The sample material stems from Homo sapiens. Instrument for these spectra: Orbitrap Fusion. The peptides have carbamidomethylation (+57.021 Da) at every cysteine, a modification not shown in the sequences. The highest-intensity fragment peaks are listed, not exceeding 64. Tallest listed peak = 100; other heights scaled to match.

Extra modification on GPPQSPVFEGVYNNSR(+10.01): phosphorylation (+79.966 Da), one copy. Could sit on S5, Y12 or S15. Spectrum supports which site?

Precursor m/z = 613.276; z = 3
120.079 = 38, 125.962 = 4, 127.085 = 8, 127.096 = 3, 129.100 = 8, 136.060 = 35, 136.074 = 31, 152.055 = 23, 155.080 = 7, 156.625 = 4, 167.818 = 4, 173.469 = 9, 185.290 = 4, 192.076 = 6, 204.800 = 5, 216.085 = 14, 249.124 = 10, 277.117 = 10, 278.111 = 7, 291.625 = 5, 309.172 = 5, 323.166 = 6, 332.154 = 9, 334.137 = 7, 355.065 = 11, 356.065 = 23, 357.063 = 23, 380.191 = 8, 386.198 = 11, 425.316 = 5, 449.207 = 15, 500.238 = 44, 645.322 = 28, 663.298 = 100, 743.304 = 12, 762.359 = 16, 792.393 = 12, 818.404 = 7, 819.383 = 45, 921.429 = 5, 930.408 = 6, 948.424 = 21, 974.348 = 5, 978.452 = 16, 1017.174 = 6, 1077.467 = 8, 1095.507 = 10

S5, not Y12, is consistent with y5 at 663.298, y7 at 819.383 and y8 at 948.424. Supporting ion data: y4 at 500.238, y5 at 663.298 and y7 at 819.383. Fit: S5, not S15. site: S5 | peptide: GPPQS(+79.97)PVFEGVYNNSR(+10.01).

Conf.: 99%
Peaks accounted for: 120.08 = immonium F, 127.09 = a2, 136.07 = immonium Y, 155.08 = b2, 249.12 = int FE-CO, 277.12 = int FE, 278.11 = int YN, 323.17 = int PPQ, 332.15 = y5++, 334.14 = int FEG, 380.19 = b4, 386.20 = y3, 449.21 = b5-H3PO4, 500.24 = y4, 645.32 = b7-H3PO4, 663.30 = y5, 743.30 = b7, 762.36 = y6, 792.39 = b8-H3PO4, 819.38 = y7, 921.43 = b9-H3PO4, 930.41 = y8-H2O, 948.42 = y8, 978.45 = b10-H3PO4, 1077.47 = y9-H2O, 1095.51 = y9